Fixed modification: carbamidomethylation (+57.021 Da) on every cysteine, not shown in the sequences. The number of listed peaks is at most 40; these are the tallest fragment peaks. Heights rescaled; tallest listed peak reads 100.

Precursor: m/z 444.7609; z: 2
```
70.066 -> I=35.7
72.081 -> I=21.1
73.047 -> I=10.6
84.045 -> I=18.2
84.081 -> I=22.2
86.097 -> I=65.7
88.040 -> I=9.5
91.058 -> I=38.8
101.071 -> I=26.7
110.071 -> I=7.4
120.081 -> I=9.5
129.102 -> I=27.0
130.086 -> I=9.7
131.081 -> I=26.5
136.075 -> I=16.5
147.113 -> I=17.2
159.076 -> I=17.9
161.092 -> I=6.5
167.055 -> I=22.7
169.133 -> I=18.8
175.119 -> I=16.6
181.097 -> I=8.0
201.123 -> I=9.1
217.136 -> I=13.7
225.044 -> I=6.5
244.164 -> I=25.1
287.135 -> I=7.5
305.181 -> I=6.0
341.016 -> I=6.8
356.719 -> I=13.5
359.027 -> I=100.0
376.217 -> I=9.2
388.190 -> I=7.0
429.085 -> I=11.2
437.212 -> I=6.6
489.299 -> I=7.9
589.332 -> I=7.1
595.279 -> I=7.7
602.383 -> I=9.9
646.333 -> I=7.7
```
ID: SAQLIASAK, almost certain, 99%
PTMs: none
Precursor mass error: -0.4 ppm
Intensity explained: 41%
Cleavages seen: 6 of 8
Observed mass: 887.507 Da
Fragment matches: immonium L/I 86.097; y_1-H2O+ 129.102; immonium Q 101.071; a_2+ 131.081; immonium K-NH3 84.081; immonium Q-NH3 84.045; b_2+ 159.076; y_1+ 147.113; y_7-H2O++ 356.719; y_6+ 602.383; y_1-NH3+ 130.086; y_4+ 376.217; y_2-NH3+ 201.123; y_5+ 489.299; b_3+ 287.135; y_3+ 305.181

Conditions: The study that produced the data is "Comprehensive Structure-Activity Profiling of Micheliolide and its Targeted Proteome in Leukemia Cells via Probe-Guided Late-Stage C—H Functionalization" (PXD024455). The sample was prepared from Homo sapiens. Sample details: strain: M9-ENL1; material: cell lysate; extract: neutravidin pull-down with biotinylated micheliolide probe. Proteins were proteolysed with trypsin. Run on Q Exactive Plus, fragmented with HCD.